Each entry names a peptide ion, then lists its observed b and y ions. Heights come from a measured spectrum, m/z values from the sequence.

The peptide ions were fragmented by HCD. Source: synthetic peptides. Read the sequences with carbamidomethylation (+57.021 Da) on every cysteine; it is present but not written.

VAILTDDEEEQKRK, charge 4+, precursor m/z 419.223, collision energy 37
- 284.197/100 (b3)
- 171.113/97 (b2)
- 688.410/64 (y5)
- 559.367/55 (y4)
- 303.214/53 (y2)
- 531.265/43 (y8^2)
- 817.453/43 (y6)
- 473.751/32 (y7^2)
- 588.778/32 (y9^2)
- 409.230/27 (y6^2)
- 431.309/27 (y3)
- 147.113/23 (y1)
- 639.302/13 (y10^2)
- 946.495/13 (y7)
- 397.281/10 (b4)
- 1061.522/8 (y8)
- 344.709/7 (y5^2)
- 1176.549/7 (y9)
- 280.187/5 (y4^2)

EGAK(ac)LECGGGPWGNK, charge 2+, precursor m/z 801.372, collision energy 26
- 1061.447/100 (y10)
- 1174.531/80 (y11)
- 932.404/66 (y9)
- 772.374/40 (y8)
- 318.177/31 (y3)
- 428.214/24 (b4)
- 672.822/22 (y12^2)
- 541.298/14 (b5)
- 601.309/13 (y5)
- 658.331/13 (y6)
- 670.341/12 (b6)
- 715.352/12 (y7)
- 147.113/11 (y1)
- 261.156/8 (y2)
- 708.340/7 (y13^2)
- 1284.568/6 (b12)
- 1344.636/5 (y12)
- 830.371/4 (b7)
- 1001.436/4 (b10)
- 504.257/3 (y4)
- 944.414/3 (b9)
- 187.071/1 (b2)
- 258.108/1 (b3)

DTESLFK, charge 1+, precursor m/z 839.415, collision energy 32
- 294.181/100 (y2)
- 433.157/56 (b4)
- 494.297/52 (y4)
- 546.241/42 (b5)
- 724.388/34 (y6)
- 407.265/30 (y3)
- 346.124/20 (b3)
- 693.309/19 (b6)
- 217.082/16 (b2)
- 623.340/12 (y5)

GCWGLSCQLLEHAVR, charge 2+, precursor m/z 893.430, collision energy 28
- 1212.615/100 (y10)
- 784.904/73 (y13^2)
- 611.326/47 (y5)
- 175.119/44 (y1)
- 482.283/37 (y4)
- 724.410/37 (y6)
- 1382.721/35 (y12)
- 691.864/32 (y12^2)
- 1125.583/30 (y9)
- 218.059/25 (b2)
- 345.224/14 (y3)
- 461.160/14 (b4)
- 574.244/13 (b5)
- 606.811/13 (y10^2)
- 837.494/13 (y7)
- 965.553/13 (y8)
- 1325.699/13 (y11)
- 274.187/11 (y2)
- 663.353/9 (y11^2)
- 1062.450/9 (b9)

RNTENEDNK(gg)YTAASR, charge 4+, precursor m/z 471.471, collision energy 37
- 404.225/100 (y4)
- 505.273/84 (y5)
- 501.242/78 (b4)
- 333.188/75 (y3)
- 175.119/52 (y1)
- 372.199/52 (b3)
- 668.336/45 (y6)
- 615.284/41 (b5)
- 973.397/32 (b8)
- 262.151/30 (y2)
- 271.151/22 (b2)
- 859.354/19 (b7)
- 744.327/11 (b6)

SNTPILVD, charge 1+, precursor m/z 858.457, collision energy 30
- 556.334/100 (y5)
- 303.130/60 (b3)
- 513.267/57 (b5)
- 202.082/38 (b2)
- 626.351/38 (b6)
- 725.419/25 (b7)
- 346.197/22 (y3)
- 400.183/17 (b4)
- 657.382/10 (y6)

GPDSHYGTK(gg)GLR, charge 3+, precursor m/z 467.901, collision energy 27
- 624.310/100 (y10^2)
- 345.224/22 (y3)
- 566.797/22 (y9^2)
- 745.432/21 (y6)
- 523.281/20 (y8^2)
- 908.495/16 (y7)
- 155.081/13 (b2)
- 672.836/9 (y11^2)
- 454.751/8 (y7^2)
- 270.108/7 (b3)
- 587.362/7 (y4)
- 494.199/6 (b5)
- 688.410/6 (y5)
- 175.119/5 (y1)
- 294.185/4 (y4^2)
- 344.709/4 (y5^2)
- 529.239/3 (b9^2)
- 657.263/3 (b6)
- 714.284/3 (b7)
- 815.332/3 (b8)
- 288.203/2 (y2)
- 329.135/2 (b6^2)
- 373.219/2 (y6^2)
- 247.603/1 (b5^2)
- 357.646/1 (b7^2)
- 408.170/1 (b8^2)

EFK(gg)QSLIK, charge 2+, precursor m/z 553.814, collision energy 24
- 147.113/100 (y1)
- 588.372/99 (y5)
- 830.509/67 (y6)
- 460.313/61 (y4)
- 415.758/57 (y6^2)
- 260.197/47 (y2)
- 489.293/41 (y7^2)
- 519.256/29 (b3)
- 960.515/21 (b7)
- 373.281/16 (y3)
- 277.118/15 (b2)
- 847.431/11 (b6)
- 647.315/3 (b4)
- 977.578/3 (y7)

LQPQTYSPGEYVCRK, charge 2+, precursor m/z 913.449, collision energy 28
- 792.877/100 (y13^2)
- 1584.748/16 (y13)
- 1008.493/10 (y8)
- 242.150/8 (b2)
- 1095.525/8 (y9)
- 1359.636/7 (y11)
- 1258.589/5 (y10)
- 680.322/2 (y11^2)
- 725.376/2 (y5)
- 744.351/2 (y12^2)
- 463.245/1 (y3)
- 911.440/1 (y7)

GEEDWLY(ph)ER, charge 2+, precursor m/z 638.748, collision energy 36
- 660.275/100 (y4)
- 547.191/93 (y3)
- 846.355/81 (y5)
- 187.071/60 (b2)
- 175.119/56 (y1)
- 961.382/45 (y6)
- 304.162/15 (y2)
- 1090.424/12 (y7)
- 431.141/11 (b4)
- 316.114/4 (b3)

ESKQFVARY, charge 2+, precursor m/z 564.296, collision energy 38
- 655.356/100 (y5)
- 783.415/82 (y6)
- 508.288/40 (y4)
- 409.219/31 (y3)
- 338.182/9 (y2)
- 911.510/8 (y7)
- 473.235/6 (b4)
- 473.759/5 (b8^2)
- 456.259/4 (y7^2)
- 182.081/3 (y1)
- 217.082/2 (b2)
- 345.177/2 (b3)
- 998.542/2 (y8)

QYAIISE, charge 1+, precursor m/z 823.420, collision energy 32
- 363.166/100 (b3)
- 292.129/43 (b2)
- 476.250/32 (b4)
- 235.092/11 (y2)
- 148.060/2 (y1)
- 589.334/2 (b5)

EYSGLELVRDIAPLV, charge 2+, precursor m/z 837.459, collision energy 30
- 328.223/100 (y3)
- 1346.695/81 (b12)
- 1124.667/17 (y10)
- 399.260/16 (y4)
- 1275.658/16 (b11)
- 231.170/15 (y2)
- 783.472/13 (y7)
- 995.625/13 (y9)
- 1162.574/13 (b10)
- 882.541/12 (y8)
- 1381.805/10 (y13)
- 293.113/8 (b2)
- 1294.773/6 (y12)
- 722.378/5 (b13^2)
- 550.251/4 (b5)
- 581.791/3 (b10^2)
- 673.851/3 (b12^2)
- 679.293/3 (b6)
- 1237.751/3 (y11)
- 380.145/2 (b3)
- 437.167/2 (b4)
- 792.377/2 (b7)
- 1047.547/2 (b9)

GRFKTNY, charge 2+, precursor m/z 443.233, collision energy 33
- 361.198/100 (b3)
- 489.293/70 (b4)
- 182.081/67 (y1)
- 704.384/42 (b6)
- 590.341/38 (b5)
- 352.696/34 (b6^2)
- 214.130/23 (b2)
- 295.674/21 (b5^2)
- 296.124/11 (y2)